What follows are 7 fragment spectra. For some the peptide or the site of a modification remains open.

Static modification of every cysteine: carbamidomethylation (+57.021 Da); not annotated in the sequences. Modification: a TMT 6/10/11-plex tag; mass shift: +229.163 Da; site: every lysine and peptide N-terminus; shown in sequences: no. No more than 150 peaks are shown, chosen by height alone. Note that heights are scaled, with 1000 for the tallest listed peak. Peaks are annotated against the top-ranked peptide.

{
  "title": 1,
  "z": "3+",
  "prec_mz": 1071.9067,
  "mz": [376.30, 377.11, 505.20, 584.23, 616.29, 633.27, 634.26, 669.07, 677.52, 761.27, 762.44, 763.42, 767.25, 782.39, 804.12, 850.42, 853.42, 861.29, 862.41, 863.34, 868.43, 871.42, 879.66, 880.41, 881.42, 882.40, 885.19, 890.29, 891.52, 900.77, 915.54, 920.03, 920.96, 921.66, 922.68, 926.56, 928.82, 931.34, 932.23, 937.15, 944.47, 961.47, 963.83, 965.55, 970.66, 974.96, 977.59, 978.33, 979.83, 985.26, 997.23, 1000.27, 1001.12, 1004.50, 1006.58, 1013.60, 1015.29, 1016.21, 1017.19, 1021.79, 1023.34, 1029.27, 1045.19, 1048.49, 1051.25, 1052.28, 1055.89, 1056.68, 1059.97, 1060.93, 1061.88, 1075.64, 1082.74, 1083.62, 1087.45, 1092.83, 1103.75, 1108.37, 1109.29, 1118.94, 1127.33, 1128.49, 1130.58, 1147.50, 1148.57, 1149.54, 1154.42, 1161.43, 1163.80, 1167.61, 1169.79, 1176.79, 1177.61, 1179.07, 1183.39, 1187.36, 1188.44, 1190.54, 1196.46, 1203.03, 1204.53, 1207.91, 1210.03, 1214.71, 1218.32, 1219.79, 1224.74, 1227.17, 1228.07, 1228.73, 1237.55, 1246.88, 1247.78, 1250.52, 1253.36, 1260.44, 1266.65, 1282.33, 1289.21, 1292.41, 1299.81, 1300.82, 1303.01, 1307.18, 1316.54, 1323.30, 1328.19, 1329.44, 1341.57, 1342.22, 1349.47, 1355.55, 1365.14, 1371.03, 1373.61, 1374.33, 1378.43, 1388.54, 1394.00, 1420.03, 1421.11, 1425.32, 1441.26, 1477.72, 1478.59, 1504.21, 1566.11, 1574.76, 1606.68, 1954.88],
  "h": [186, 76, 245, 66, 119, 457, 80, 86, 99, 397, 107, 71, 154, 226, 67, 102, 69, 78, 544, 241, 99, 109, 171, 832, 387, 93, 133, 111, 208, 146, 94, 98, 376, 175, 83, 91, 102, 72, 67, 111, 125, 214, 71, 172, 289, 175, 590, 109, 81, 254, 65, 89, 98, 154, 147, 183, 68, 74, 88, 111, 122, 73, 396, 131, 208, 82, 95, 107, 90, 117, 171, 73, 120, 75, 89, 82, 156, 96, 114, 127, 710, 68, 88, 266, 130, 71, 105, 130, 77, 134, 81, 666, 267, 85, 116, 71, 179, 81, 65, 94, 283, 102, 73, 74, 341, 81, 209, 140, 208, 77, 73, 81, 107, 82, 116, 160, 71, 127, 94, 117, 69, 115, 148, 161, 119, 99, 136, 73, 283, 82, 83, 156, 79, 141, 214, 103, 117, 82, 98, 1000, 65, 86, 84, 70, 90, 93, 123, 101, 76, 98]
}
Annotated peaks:
ion	m/z
y1 +K	376.30
y2 +E	505.20
y3 +Q	633.27
y4 +Q	761.27
y5 +T	862.41
y6 +V	961.47
y8 +DA	1147.50
y10 +LL	1373.61
y18^2	1118.94
b5	767.25
b6 +L	880.41
b8 +PA	1048.49
b12	1477.72
b13 +E	1606.68
b15^2 +YA	920.96
b16^2 +L	977.59
b19^2 +LDA	1127.33
b20^2 +V	1176.79
b21^2 +T	1227.17
b24^2 +QQE	1420.03
y3-NH3	616.29
y6-NH3	944.47
b6-H3PO4	782.39
b11-H3PO4	1266.65
b17-H3PO4^2	985.26
b21-H2O^2	1218.32
y19^2 or b20-H2O^2	1167.61
y3 M+1	634.26
y4 M+1	762.44
y5 M+1	863.34
b6 M+1	881.42
y8 M+1	1148.57
Peptide: SLS(+79.97)GLLPAQTSLEYALLDAVTQQEK (70%) or S(+79.97)LSGLLPAQTSLEYALLDAVTQQEK (25%)
The doubt is over which residue is modified.
Organism: Homo sapiens

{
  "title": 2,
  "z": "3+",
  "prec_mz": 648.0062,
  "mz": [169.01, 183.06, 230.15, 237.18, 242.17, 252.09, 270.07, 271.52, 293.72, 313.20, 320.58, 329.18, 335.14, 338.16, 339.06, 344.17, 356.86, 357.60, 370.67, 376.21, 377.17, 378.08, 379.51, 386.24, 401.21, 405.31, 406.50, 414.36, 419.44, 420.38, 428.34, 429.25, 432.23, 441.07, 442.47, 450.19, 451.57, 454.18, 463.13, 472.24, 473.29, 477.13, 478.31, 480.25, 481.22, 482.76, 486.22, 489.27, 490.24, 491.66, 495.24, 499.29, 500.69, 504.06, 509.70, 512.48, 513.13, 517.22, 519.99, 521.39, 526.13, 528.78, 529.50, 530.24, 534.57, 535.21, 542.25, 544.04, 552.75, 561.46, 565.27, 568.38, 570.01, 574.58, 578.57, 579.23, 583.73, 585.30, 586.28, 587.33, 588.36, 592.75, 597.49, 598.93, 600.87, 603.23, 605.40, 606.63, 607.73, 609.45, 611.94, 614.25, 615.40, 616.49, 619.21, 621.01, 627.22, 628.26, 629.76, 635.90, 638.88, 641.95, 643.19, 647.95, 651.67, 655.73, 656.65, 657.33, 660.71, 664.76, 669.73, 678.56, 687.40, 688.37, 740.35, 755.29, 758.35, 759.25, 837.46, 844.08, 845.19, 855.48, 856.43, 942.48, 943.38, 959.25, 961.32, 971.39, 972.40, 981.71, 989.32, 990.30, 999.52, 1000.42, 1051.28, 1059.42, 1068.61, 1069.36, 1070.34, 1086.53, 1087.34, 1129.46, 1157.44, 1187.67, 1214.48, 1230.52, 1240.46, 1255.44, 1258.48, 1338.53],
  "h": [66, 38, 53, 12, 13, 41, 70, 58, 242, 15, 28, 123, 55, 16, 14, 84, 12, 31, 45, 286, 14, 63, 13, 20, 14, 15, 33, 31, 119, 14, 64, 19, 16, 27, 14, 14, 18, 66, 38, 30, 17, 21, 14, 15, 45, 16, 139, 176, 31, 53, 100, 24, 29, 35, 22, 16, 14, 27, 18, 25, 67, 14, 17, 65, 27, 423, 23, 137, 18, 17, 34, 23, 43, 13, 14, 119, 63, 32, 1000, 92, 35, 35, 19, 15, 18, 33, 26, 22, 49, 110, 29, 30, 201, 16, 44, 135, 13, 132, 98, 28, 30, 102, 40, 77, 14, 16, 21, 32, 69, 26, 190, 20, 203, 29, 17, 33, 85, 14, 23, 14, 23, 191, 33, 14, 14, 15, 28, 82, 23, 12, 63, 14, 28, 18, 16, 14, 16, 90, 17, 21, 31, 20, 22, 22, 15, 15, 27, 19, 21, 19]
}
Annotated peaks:
ion	m/z
y1 +K	376.21
y2 +L	489.27
y3 +P	586.28
y3^2	293.72
y4 +T	687.40
y4^2	344.17
y6 +PA	855.48
y8 +GS	999.52
y10 +TS	1187.67
b1 +R	386.24
b4 +SS(+79.97)D	755.29
b8	1087.34
b9^2 +P	592.75
b10^2 +A	628.26
y6-H2O	837.46
b3-H3PO4	542.25
b4-H3PO4	657.33
b4-H3PO4^2	329.18
b8-H3PO4	989.32
b8-H2O	1069.36
b8-H3PO4^2	495.24
b10-H3PO4	1157.44
b10-H3PO4^2	579.23
b11-H3PO4	1258.48
b11-H3PO4^2	629.76
b11-H2O^2	669.73
y5 or b5-H3PO4	758.35
parent-H3PO4^3	615.40
parent-H2O^3	641.95
y1 M+1	377.17
y2 M+1	490.24
y3 M+1	587.33
y4 M+1	688.37
b8-H3PO4 M+1	990.30
b8-H2O M+1	1070.34
Peptide: RSS(+79.97)DTSGSPATPLK (55%) or RS(+79.97)SDTSGSPATPLK (45%)
The doubt is over which residue is modified.
Organism: Homo sapiens

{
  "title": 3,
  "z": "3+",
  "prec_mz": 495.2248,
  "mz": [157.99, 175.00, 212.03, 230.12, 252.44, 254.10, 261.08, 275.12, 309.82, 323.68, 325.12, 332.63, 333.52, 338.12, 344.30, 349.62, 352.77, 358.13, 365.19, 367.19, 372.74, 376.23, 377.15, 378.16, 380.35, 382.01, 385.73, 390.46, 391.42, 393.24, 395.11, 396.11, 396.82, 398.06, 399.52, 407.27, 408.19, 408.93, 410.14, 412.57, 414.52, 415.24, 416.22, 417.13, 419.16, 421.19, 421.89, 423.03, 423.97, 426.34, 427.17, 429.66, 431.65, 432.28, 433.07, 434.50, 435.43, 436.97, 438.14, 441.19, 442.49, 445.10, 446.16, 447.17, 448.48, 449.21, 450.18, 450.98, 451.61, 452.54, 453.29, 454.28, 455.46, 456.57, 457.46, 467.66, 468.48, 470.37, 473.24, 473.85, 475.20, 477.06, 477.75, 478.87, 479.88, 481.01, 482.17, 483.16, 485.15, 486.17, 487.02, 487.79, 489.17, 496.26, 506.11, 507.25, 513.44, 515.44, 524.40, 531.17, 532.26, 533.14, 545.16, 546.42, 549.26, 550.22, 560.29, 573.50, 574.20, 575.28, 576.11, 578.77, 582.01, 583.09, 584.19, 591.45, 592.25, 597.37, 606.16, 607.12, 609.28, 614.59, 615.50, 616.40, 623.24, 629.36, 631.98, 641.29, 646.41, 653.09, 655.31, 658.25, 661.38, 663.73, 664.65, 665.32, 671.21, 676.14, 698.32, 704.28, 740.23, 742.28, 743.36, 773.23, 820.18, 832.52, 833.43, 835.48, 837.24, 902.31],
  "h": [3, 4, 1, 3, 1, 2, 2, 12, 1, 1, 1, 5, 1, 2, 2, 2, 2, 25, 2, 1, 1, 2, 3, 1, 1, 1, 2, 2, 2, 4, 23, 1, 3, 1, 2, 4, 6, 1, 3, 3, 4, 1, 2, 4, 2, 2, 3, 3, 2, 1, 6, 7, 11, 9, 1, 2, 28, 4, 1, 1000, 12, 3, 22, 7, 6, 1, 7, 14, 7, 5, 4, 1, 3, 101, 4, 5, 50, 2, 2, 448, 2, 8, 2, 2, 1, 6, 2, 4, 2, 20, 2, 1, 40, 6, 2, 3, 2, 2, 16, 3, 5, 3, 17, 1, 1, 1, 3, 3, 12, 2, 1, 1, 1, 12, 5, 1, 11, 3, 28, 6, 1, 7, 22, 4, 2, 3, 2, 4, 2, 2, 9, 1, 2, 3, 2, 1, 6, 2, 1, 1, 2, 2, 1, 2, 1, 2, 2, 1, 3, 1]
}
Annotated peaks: none made
Peptide: no peptide assigned

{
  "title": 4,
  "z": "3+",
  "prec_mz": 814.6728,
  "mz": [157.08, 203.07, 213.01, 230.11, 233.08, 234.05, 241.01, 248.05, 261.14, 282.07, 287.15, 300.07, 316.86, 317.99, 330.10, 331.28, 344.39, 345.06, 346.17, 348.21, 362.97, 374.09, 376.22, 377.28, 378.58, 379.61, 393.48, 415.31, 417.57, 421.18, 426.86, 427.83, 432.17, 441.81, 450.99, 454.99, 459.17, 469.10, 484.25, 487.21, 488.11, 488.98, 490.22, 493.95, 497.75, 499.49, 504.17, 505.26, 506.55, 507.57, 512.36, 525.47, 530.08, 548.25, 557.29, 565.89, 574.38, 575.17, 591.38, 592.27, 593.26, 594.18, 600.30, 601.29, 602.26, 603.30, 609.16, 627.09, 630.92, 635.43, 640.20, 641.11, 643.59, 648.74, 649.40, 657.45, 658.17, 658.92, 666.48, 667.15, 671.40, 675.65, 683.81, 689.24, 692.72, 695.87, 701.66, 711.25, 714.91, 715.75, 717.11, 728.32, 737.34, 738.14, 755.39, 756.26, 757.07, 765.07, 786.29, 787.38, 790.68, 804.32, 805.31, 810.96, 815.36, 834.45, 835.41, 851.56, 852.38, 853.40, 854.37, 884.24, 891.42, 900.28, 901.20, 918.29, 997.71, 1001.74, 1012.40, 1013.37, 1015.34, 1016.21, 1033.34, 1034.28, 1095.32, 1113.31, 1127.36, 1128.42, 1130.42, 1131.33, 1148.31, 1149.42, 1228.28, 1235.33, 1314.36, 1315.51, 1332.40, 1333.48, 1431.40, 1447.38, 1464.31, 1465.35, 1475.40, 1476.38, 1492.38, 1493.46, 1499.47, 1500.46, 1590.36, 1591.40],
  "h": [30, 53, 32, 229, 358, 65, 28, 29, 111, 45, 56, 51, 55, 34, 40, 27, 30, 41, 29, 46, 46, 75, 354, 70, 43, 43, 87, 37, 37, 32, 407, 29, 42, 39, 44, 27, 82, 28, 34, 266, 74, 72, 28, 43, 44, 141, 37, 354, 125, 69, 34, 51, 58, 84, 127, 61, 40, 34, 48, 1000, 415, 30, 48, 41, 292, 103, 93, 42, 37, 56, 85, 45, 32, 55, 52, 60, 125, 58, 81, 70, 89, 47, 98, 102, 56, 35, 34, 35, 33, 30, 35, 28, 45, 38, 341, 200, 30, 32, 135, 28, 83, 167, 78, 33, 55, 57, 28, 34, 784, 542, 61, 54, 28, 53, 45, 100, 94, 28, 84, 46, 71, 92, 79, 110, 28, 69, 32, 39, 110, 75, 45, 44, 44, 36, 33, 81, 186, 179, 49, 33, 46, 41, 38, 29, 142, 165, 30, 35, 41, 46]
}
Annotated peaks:
ion	m/z
y1 +K	376.22
y2 +E	505.26
y3 +S	592.27
y4 +Y	755.39
y5 +P	852.38
y5^2	426.86
y6 +C	1012.40
b1 +G	287.15
b2 +S	374.09
b3 +L	487.21
b4 +D	602.26
b6 +S(+79.97)D	884.24
b8 +ND	1113.31
b8^2	557.29
b10 +DS	1315.51
b10^2	658.17
b16^2	1034.28
y4-H2O	737.34
b5-H3PO4	671.40
b6-H3PO4	786.29
b7-H3PO4	900.28
b8-H3PO4	1015.34
b8-H2O^2	548.25
b9-H3PO4	1130.42
b10-H3PO4^2	609.16
b11-H3PO4	1332.40
a3	459.17
y1 M+1	377.28
b3 M+1	488.11
y3 M+1	593.26
b4 M+1	603.30
y4 M+1	756.26
b6-H3PO4 M+1	787.38
y5 M+1	853.40
y6 M+1	1013.37
b9-H3PO4 M+1	1131.33
b11-H3PO4 M+1	1333.48
Peptide: GSLDS(+79.97)DNDDSDCPYSEK (85%) or GSLDSDNDDS(+79.97)DCPYSEK (15%)
The doubt is over which residue is modified.
Mods: phosphorylation on S5; Theoretical neutral mass: 2440.9983 Da; Organism: Homo sapiens

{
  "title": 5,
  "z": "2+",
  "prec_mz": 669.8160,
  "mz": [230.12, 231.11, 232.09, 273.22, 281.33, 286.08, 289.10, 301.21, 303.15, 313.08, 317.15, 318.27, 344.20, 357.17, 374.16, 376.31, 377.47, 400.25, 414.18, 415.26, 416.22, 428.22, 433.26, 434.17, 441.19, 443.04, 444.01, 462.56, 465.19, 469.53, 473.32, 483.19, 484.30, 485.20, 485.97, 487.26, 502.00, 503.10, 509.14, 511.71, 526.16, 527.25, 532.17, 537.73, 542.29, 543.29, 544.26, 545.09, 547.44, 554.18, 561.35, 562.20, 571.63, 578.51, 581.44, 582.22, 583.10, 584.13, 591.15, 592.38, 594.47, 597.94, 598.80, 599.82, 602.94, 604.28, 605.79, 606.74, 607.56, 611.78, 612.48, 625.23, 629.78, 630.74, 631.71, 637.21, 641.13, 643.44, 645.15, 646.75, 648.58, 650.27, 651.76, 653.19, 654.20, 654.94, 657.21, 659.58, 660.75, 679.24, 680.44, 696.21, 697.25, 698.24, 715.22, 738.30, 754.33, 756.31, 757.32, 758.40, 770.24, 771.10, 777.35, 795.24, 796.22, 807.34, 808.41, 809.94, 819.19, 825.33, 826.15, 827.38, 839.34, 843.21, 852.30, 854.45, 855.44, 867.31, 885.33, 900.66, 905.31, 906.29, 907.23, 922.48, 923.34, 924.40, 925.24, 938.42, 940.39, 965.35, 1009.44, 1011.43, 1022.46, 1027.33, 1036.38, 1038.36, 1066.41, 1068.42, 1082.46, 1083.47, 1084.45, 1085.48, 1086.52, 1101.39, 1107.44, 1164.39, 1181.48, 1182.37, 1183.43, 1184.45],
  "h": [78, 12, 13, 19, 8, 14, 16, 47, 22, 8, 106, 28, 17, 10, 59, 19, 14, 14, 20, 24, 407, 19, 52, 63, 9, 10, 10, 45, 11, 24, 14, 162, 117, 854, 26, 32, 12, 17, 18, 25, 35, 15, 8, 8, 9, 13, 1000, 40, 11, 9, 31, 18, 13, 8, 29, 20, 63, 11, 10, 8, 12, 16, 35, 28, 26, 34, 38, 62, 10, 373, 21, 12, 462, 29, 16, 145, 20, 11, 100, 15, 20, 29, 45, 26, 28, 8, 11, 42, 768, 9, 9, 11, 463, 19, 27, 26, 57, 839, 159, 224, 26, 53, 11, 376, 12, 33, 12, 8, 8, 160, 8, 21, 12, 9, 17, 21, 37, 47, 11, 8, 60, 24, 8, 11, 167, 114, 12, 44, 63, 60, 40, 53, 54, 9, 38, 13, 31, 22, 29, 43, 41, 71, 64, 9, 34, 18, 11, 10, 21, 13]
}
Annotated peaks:
ion	m/z
y3 +AGR	303.15
y4 +A	374.16
y5 +L	487.26
y6 +G	544.26
y8 +PD	756.31
y9 +S(+79.97)	923.34
b1 +A	301.21
b2 +D	416.22
b3 +S(+79.97)	583.10
b5 +PD	795.24
b7 +GL	965.35
b8 +A	1036.38
b9 +A	1107.44
y8-H2O	738.30
y9-H3PO4	825.33
y9-H2O	905.31
y10-H3PO4	940.39
b3-H3PO4	485.20
b4-H3PO4	582.22
b5-H3PO4	697.25
b6-H3PO4	754.33
b7-H3PO4	867.31
b8-H3PO4	938.42
b9-H3PO4	1009.44
b10-H3PO4	1066.41
parent-H2O^2	660.75
y6 M+1	545.09
b3 M+1	584.13
b5-H3PO4 M+1	698.24
y8 M+1	757.32
b5 M+1	796.22
y9-H3PO4 M+1	826.15
y9 M+1	924.40
Peptide: ADS(+79.97)PDGLAAGR (99%)
Mods: phosphorylation on S3; Theoretical neutral mass: 1337.6179 Da; Organism: Homo sapiens

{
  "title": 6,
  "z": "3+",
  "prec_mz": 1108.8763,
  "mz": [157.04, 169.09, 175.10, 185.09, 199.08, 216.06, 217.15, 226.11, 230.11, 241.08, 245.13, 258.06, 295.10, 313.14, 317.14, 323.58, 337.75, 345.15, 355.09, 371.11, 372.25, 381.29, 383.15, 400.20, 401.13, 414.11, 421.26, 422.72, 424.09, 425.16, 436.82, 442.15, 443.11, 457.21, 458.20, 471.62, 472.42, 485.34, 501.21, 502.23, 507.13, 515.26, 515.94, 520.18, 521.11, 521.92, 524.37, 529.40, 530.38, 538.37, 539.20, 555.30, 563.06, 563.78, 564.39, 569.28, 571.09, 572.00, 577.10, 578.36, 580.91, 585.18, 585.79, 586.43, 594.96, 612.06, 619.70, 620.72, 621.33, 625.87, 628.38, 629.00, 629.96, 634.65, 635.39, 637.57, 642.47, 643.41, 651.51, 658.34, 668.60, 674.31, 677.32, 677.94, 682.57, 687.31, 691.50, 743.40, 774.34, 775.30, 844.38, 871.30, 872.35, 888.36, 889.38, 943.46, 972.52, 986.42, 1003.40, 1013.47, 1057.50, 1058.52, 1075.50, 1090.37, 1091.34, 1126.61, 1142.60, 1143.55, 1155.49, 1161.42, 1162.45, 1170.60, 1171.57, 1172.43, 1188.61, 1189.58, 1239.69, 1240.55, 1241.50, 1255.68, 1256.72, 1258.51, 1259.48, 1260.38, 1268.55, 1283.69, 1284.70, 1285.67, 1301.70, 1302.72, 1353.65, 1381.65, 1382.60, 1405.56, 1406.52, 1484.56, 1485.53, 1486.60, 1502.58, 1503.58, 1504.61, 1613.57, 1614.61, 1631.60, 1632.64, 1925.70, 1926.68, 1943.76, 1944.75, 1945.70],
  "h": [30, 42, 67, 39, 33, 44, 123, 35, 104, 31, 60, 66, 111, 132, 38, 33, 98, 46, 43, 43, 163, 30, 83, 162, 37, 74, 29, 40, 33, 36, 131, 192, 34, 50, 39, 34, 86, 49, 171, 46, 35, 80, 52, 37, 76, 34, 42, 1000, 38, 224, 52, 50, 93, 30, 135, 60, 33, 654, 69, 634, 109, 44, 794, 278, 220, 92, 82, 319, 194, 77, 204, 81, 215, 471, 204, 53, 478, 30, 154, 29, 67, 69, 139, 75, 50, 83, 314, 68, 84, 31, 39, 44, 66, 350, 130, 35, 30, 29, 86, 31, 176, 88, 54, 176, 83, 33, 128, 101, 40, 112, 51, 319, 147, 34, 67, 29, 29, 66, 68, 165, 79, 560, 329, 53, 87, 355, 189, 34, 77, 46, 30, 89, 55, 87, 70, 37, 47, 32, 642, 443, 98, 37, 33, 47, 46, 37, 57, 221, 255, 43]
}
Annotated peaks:
ion	m/z
y1 +R	175.10
y3 +PQ	400.20
y4 +T	501.21
y6 +GE	687.31
y7 +S	774.34
y8 +N	888.36
y9 +D	1003.40
y10 +S	1090.37
y11 +A	1161.42
y12 +P	1258.51
y12^2	629.96
y13 +F	1405.56
y14 +P	1502.58
y15 +E	1631.60
y18 +PSQ	1943.76
y18^2	972.52
y21^2 +NLI	1142.60
b1 +S	317.14
b2 +K	674.31
b2^2	337.75
b6	1155.49
b6^2	578.36
b7 +L	1268.55
b7^2	634.65
b8 +I	1381.65
b8^2	691.50
y1-H2O	157.04
y3-NH3	383.15
y12-NH3	1241.50
y14-H2O	1484.56
y14-NH3	1485.53
b3-H3PO4	743.40
b3-H3PO4^2	372.25
b4-H3PO4	872.35
b4-H3PO4^2	436.82
b5-H3PO4	943.46
b5-H3PO4^2	472.42
b6-H3PO4	1057.50
b6-H3PO4^2	529.40
b7-H3PO4	1170.60
b7-H3PO4^2	585.79
b8-H3PO4	1283.69
b8-H3PO4^2	642.47
a5	1013.47
a8	1353.65
y3 M+1	401.13
y7 M+1	775.30
y8 M+1	889.38
b6-H3PO4 M+1	1058.52
y10 M+1	1091.34
y11 M+1	1162.45
b7-H3PO4 M+1	1171.57
y12 M+1	1259.48
b8-H3PO4 M+1	1284.70
b8 M+1	1382.60
y13 M+1	1406.52
y14-NH3 M+1	1486.60
y14 M+1	1503.58
y15 M+1	1632.64
y18 M+1	1944.75
Peptide: SKS(+79.97)EANLIPSQEPFPASDNSGETPQR (85%) or S(+79.97)KSEANLIPSQEPFPASDNSGETPQR (15%)
The doubt is over which residue is modified.
Mods: phosphorylation on S3; Theoretical neutral mass: 3323.6077 Da; Organism: Homo sapiens

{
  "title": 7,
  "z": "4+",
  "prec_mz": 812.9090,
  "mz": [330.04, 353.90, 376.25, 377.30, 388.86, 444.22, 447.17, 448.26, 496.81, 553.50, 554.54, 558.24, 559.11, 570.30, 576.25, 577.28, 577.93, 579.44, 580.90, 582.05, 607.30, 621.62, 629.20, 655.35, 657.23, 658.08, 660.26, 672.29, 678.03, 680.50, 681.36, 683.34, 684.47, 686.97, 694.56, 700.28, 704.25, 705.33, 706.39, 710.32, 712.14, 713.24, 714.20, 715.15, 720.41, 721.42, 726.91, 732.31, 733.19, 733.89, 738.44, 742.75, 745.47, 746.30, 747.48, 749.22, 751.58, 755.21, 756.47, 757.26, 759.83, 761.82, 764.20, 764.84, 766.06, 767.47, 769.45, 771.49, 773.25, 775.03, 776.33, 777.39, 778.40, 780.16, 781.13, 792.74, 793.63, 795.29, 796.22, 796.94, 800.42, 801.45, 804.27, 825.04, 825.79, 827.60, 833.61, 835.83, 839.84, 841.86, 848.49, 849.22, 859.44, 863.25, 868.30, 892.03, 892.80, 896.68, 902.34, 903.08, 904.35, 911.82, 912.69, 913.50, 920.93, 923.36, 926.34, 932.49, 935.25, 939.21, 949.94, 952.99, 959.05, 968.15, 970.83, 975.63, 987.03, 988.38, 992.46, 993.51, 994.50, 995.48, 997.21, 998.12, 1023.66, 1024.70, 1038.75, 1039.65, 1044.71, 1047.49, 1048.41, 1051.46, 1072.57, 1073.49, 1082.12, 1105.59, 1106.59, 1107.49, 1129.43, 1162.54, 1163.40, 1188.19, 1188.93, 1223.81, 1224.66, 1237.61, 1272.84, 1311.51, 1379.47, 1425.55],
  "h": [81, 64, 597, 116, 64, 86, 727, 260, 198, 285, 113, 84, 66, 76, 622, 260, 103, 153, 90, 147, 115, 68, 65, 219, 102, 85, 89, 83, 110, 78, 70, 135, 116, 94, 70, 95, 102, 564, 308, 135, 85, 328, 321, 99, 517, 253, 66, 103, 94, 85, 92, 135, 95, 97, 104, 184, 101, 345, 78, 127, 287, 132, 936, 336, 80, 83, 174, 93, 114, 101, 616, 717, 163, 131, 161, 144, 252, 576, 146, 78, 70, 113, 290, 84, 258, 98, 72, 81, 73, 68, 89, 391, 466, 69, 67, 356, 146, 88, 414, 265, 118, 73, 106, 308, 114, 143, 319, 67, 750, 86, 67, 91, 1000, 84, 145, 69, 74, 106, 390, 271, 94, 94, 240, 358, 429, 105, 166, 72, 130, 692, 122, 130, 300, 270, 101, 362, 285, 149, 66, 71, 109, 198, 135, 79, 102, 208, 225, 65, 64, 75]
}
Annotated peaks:
ion	m/z
y1 +K	376.25
y2 +A	447.17
y3 +E	576.25
y4 +E	705.33
y5 +A	776.33
y5^2	388.86
y7 +GV	932.49
y13^2	777.39
y19^2	1072.57
y20^2 +I	1129.43
b2 +TI	444.22
b3 +Y	607.30
b4 +I	720.41
b7 +SGQ	992.46
b8 +I	1105.59
b9 +G	1162.54
b14^2	848.49
b18^2	1047.49
y3-H2O	558.24
y19-H3PO4^2	1023.66
b22-H3PO4^2	1188.19
b23-H3PO4^2	1223.81
b23^2 or y24-H3PO4^2	1272.84
y1 M+1	377.30
y2 M+1	448.26
y3 M+1	577.28
y4 M+1	706.39
b4 M+1	721.42
b7 M+1	993.51
b8 M+1	1106.59
Peptide: TIYISGQIGM(+15.99)DPSSGQLVS(+79.97)GGVAEEAK (80%) or TIYISGQIGM(+15.99)DPS(+79.97)SGQLVSGGVAEEAK (10%) or TIYISGQIGM(+15.99)DPSS(+79.97)GQLVSGGVAEEAK (10%)
The doubt is over which residue is modified.
Organism: Homo sapiens

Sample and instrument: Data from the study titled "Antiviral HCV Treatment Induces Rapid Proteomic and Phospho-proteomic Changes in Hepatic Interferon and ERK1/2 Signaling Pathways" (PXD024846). Source species: Homo sapiens. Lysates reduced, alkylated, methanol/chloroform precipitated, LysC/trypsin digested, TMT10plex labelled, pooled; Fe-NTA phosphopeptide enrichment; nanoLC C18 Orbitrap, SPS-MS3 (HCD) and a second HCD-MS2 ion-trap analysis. Run on Orbitrap Fusion. MS2 resolution: low (0.5 m/z tolerance).